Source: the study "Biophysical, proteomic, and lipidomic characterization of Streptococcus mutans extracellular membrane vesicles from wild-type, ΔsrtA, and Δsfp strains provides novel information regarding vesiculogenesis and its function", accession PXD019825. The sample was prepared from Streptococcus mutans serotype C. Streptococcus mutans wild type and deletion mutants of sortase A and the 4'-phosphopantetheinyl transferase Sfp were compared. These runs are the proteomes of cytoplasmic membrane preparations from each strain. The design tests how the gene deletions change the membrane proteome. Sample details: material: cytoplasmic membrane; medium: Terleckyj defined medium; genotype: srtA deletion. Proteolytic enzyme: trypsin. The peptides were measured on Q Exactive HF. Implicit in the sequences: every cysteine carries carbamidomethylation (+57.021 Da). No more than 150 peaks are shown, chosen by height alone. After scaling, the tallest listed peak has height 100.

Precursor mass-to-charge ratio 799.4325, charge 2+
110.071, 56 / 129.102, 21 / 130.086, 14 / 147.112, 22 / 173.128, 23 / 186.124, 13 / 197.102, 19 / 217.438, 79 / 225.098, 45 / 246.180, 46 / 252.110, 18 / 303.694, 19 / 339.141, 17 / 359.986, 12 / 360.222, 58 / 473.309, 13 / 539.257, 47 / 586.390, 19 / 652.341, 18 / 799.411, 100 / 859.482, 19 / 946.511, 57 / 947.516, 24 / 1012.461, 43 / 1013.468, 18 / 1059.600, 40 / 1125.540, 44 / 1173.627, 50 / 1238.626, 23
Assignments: immonium H at 110.071 | y1-H2O at 129.102 | y1-NH3 at 130.086 | y1 at 147.112 | a2 at 173.128 | internal-SH-CO at 197.102 | internal-SH at 225.098 | y2 at 246.180 | internal-HN at 252.110 | internal-SHN at 339.141 | y3 at 360.222 | y4 at 473.309 | b5 at 539.257 | y5 at 586.390 | b6 at 652.341 | y8 at 859.482 | y9 at 946.511 | y9 13C at 947.516 | b10 at 1012.461 | b10 13C at 1013.468 | y10 at 1059.600 | b11 at 1125.540 | y11 at 1173.627 | b12 at 1238.626
Hits: {"SLSHNLSTGDLLNVK": "near certain, 99%"}
Modified residues: none
Molecular formula: C68H116N20O24
Monoisotopic mass: 1596.8471 Da
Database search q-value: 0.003
Observed mass: 1596.850 Da
Order not fixed by the main ion series: S1-H4, T8-D10